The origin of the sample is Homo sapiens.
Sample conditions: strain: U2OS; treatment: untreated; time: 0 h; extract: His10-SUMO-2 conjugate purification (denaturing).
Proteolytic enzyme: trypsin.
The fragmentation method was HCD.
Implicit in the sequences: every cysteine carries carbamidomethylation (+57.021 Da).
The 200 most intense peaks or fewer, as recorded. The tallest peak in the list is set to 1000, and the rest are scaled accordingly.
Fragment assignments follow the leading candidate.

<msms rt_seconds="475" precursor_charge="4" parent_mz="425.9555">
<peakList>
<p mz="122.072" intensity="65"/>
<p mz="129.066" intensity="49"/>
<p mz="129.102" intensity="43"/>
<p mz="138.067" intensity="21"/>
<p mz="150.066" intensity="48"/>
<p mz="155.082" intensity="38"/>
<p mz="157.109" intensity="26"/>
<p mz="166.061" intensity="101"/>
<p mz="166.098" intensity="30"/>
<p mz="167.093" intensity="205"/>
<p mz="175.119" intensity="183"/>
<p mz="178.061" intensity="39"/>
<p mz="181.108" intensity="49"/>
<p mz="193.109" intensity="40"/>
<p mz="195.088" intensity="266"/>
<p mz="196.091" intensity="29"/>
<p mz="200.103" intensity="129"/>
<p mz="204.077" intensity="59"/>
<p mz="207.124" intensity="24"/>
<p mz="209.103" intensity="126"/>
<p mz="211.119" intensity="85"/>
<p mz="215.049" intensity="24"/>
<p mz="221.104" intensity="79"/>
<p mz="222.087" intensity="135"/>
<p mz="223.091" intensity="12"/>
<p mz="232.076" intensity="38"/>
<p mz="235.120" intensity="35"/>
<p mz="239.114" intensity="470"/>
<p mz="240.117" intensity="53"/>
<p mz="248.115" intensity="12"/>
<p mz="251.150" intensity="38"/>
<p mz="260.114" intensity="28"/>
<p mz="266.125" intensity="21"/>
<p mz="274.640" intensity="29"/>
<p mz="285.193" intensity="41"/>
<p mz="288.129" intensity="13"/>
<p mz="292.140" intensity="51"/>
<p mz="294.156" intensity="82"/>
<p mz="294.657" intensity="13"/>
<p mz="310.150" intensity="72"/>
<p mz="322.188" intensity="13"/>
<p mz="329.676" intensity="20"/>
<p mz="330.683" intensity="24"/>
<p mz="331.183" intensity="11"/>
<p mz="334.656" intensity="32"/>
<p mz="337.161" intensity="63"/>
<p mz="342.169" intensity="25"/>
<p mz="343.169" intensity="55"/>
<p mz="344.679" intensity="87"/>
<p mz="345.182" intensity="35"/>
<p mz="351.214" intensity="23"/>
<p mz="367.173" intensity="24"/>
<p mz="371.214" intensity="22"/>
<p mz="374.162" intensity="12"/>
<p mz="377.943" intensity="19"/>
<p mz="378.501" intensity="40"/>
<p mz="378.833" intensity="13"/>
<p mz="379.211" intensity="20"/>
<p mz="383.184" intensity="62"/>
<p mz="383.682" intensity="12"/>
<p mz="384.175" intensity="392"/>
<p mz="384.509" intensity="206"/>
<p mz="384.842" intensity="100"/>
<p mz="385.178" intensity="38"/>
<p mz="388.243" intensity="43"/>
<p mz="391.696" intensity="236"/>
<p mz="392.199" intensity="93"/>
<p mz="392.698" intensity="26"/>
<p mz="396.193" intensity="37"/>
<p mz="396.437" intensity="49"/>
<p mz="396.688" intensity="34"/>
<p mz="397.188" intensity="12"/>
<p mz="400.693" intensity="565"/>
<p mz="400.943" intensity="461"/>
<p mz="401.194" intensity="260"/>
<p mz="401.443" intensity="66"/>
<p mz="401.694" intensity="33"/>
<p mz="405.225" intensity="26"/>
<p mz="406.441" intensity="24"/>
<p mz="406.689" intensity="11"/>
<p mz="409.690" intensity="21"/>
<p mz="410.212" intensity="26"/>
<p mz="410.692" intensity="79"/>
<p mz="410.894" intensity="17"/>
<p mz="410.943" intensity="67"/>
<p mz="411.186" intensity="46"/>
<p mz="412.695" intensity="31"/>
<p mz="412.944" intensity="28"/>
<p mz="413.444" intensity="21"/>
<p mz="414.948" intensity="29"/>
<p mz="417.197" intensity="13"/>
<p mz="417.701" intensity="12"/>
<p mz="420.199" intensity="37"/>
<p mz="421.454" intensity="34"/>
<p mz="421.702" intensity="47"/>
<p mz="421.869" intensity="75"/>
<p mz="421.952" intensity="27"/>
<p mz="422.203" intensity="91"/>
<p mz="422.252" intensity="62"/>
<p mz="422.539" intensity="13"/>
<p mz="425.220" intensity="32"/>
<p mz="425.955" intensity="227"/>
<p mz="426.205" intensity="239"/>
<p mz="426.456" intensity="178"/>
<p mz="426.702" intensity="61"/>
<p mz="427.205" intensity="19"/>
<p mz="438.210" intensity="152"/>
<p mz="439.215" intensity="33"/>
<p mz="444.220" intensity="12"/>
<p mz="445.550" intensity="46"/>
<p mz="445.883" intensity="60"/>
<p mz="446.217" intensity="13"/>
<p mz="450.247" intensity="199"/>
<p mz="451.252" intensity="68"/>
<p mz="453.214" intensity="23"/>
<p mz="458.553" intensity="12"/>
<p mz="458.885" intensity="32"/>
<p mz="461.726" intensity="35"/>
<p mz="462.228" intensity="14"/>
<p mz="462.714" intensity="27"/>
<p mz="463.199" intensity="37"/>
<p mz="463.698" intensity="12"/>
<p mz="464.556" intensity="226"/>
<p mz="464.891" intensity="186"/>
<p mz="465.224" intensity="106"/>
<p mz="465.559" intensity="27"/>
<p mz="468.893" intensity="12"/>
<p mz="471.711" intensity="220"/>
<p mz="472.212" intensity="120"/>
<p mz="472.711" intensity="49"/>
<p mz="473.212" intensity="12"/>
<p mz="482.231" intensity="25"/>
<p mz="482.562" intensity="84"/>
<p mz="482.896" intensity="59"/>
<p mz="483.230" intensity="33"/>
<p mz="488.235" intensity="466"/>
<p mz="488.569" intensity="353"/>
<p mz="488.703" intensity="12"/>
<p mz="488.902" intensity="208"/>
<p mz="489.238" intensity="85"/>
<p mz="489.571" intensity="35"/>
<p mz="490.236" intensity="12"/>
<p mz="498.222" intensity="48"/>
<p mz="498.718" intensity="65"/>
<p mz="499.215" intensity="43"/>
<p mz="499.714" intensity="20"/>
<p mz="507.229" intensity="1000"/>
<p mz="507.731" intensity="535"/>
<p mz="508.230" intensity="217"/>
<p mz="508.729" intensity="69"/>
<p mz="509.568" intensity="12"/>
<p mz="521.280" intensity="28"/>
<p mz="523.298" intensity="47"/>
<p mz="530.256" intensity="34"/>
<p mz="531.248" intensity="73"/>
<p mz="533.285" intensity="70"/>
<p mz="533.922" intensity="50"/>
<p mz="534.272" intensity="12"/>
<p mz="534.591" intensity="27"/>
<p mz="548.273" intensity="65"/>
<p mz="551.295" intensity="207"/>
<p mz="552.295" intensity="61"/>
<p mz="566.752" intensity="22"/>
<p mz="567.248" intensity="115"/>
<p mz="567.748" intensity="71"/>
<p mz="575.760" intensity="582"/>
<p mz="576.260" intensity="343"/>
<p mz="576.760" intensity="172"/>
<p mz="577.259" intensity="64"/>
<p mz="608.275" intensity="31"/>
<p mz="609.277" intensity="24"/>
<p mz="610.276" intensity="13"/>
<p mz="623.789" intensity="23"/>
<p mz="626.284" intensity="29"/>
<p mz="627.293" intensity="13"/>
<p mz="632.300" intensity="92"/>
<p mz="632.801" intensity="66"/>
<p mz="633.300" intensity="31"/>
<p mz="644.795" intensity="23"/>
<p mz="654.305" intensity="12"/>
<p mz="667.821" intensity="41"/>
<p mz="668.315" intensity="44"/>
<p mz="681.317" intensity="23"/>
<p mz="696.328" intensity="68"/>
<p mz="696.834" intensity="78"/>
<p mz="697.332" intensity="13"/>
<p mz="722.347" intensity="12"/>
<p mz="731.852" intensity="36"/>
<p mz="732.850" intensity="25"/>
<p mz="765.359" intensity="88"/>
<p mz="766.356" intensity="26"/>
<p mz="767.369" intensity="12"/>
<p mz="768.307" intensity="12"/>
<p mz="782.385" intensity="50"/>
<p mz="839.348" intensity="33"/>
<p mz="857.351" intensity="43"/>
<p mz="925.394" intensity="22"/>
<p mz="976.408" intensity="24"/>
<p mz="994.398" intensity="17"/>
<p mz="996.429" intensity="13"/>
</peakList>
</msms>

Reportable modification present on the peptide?
None to report.

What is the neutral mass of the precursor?
Mass (neutral) 1699.793 Da, computed as (m/z − 1.00728) × 4.

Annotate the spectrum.
y1 175.119 | y3 388.243 | y4 548.273 | y4²⁺ 274.640 | y5²⁺ 343.169 | y6 782.385 | y6²⁺ 391.696 | y7²⁺ 471.711 | y8²⁺ 507.229 | y9²⁺ 575.760 | y9³⁺ 384.175 | y10²⁺ 632.300 | y10³⁺ 421.869 | y11²⁺ 667.821 | y11³⁺ 445.550 | y12²⁺ 696.328 | y12³⁺ 464.556 | y13²⁺ 731.852 | y13³⁺ 488.235 | y14³⁺ 533.922 | y14⁴⁺ 400.693 | b2 239.114 | b3 310.150 | b4 367.173 | b5 438.210 | b6 551.295 | b7²⁺ 344.679 | b14³⁺ 509.568 | y1-H2O 157.109 | y3-NH3 371.214 | y4-NH3 531.248 | y4-NH3²⁺ 266.125 | y5-NH3²⁺ 334.656 | y6-NH3 765.359 | y6-NH3²⁺ 383.184 | y7-NH3 925.394 | y7-NH3²⁺ 463.199 | y8-NH3 996.429 | y8-NH3²⁺ 498.718 | y9-NH3²⁺ 567.248 | y10-NH3²⁺ 623.789 | b2-H2O 221.104 | b3-H2O 292.140 | b5-H2O 420.199 | b6-H2O 533.285 | a2 211.119 | a5 410.212 | a6 523.298 | parent-H2O⁴⁺ 421.454 | parent-NH3⁴⁺ 421.702 | parent⁴⁺ 425.955 | int AG 129.066 | int HA-CO 181.108 | int AGA 200.103 | int PH-CO 207.124 | int HA 209.103 | int AC 232.076 | int PH 235.120 | int LH 251.150 | int ALH 322.188 | int HAGA 337.161 | int CGR 374.162 | int GALH 379.211 | int PHCGR 608.275 | b2 iso1 240.117 | b7²⁺ iso1 345.182 | y6-NH3²⁺ iso1 383.682 | y9³⁺ iso1 384.509 | y9³⁺ iso2 384.842 | y9³⁺ iso3 385.178 | y6²⁺ iso1 392.199 | y6²⁺ iso2 392.698 | y14⁴⁺ iso1 400.943 | y14⁴⁺ iso2 401.194 | y14⁴⁺ iso3 401.443 | parent-NH3⁴⁺ iso1 421.952 | y10³⁺ iso1 422.203 | y10³⁺ iso2 422.539 | parent⁴⁺ iso1 426.205 | parent⁴⁺ iso2 426.456 | b5 iso1 439.215 | y11³⁺ iso1 445.883 | y11³⁺ iso2 446.217 | y7-NH3²⁺ iso1 463.698 | y12³⁺ iso1 464.891 | y12³⁺ iso2 465.224 | y12³⁺ iso3 465.559 | y7²⁺ iso1 472.212 | y7²⁺ iso2 472.711 | y7²⁺ iso3 473.212 | y13³⁺ iso1 488.569 | y13³⁺ iso2 488.902 | y13³⁺ iso3 489.238 | y8-NH3²⁺ iso1 499.215 | y8-NH3²⁺ iso2 499.714 | y8²⁺ iso1 507.731 | y8²⁺ iso2 508.230 | y8²⁺ iso3 508.729 | b6 iso1 552.295 | y9-NH3²⁺ iso1 567.748 | y9²⁺ iso1 576.260 | y9²⁺ iso2 576.760 | y9²⁺ iso3 577.259 | int PHCGR iso1 609.277 | int PHCGR iso2 610.276 | y10²⁺ iso1 632.801 | y10²⁺ iso2 633.300 | y12²⁺ iso1 696.834 | y12²⁺ iso2 697.332 | y6-NH3 iso1 766.356

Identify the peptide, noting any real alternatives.
THAGALHACPHCGRR
Est. probability: 99%